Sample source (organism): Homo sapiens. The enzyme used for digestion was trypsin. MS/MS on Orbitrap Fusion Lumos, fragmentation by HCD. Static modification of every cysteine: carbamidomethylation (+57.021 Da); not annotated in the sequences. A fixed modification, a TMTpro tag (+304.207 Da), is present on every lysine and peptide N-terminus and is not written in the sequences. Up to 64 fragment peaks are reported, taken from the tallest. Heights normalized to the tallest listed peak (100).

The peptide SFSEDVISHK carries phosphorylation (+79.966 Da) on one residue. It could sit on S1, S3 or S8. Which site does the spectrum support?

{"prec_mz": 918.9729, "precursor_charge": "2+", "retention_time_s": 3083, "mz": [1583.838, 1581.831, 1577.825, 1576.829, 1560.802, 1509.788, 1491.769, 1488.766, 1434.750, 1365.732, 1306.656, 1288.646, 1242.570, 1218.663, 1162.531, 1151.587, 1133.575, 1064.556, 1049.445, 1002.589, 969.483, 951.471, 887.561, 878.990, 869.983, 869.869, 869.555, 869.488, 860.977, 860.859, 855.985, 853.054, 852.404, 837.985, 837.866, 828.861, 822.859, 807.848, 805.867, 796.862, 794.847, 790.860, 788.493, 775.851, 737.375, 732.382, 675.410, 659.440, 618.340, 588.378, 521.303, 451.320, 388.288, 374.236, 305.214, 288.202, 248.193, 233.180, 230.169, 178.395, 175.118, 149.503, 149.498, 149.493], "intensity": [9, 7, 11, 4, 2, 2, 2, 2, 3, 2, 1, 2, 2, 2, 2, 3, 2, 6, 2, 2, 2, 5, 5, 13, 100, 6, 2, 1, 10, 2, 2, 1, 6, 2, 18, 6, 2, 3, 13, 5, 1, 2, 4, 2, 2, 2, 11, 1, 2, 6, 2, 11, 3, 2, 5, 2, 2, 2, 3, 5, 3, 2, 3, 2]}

Position of the modification: S1. Written out: S[Phospho]FSEDVISHK. What is seen for y_8 at 1218.663 and y_9 at 1365.732 fits S1 and does not fit S3. The ions y_3 at 675.410, y_4 at 788.493 and y_5 at 887.561 fit S1 and not S8.

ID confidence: 0.99
Annotation: 305.214 -> tag ion | 451.320 -> y_1 | 521.303 -> b_2-H3PO4 | 588.378 -> y_2 | 675.410 -> y_3 | 737.375 -> b_4-H3PO4 | 788.493 -> y_4 | 852.404 -> b_5-H3PO4 | 869.555 -> y_5-H2O | 869.983 -> parent-H3PO4++ | 887.561 -> y_5 | 951.471 -> b_6-H3PO4 | 1002.589 -> y_6 | 1049.445 -> b_6 | 1064.556 -> b_7-H3PO4 | 1151.587 -> b_8-H3PO4 | 1162.531 -> b_7 | 1218.663 -> y_8 | 1288.646 -> b_9-H3PO4 | 1365.732 -> y_9